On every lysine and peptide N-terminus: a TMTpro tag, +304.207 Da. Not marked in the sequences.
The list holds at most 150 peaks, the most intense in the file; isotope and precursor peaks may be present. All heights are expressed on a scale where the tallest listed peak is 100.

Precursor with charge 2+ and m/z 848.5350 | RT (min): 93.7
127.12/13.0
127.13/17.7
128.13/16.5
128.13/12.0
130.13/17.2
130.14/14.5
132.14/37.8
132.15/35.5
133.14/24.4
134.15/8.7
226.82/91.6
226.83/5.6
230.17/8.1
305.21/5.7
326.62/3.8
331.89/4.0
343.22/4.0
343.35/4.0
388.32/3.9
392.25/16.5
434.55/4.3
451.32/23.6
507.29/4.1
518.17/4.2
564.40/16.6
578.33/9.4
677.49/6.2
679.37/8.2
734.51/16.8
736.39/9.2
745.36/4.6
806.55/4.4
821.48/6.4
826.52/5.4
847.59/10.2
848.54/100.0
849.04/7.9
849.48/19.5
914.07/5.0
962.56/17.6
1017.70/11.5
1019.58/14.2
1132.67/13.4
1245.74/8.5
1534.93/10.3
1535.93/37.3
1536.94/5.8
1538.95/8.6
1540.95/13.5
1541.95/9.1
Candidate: SWTGLLGLLK (prob. 0.99)
Elemental formula: C68[13C]14H136N14[15N]4O19
Calculated monoisotopic mass: 1695.0580 Da
Error: -1.5 ppm
Matched intensity: 63%
Cleavages seen: 8 of 9
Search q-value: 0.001
Protein match: Serine aminopeptidase S33 domain-containing protein (Bd0878, Q6MPH6)
Protein positions: 112-121
Protein's organism: Bdellovibrio bacteriovorus
Precursor neutral mass: 1695.055 Da
Residues whose order the peaks leave open: none
Peak labels:
y1: 451.32
y2: 564.40
y3: 677.49
y4: 734.51
y7: 1017.70
b1: 392.25
b2: 578.33
b3: 679.37
b4: 736.39
b6: 962.56
b7: 1019.58
b8: 1132.67
b9: 1245.74
precursor++: 848.54
tag ion: 305.21
reporter: 127.12
reporter: 127.13
reporter: 128.13
reporter: 128.13
reporter: 130.13
reporter: 130.14
reporter: 132.14
reporter: 132.15
reporter: 133.14
reporter: 134.15
precursor++ M+1: 849.04

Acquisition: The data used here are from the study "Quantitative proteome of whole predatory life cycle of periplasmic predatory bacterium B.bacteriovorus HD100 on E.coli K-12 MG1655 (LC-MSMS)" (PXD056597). The sample derives from Bdellovibrio bacteriovorus HD100. Recorded for this sample: strain: HD100 and K-12 MG1655; material: cell pellet; genotype: wild type; medium: Ca/HEPES buffer. Enzyme: trypsin. Recorded on Orbitrap Fusion Lumos.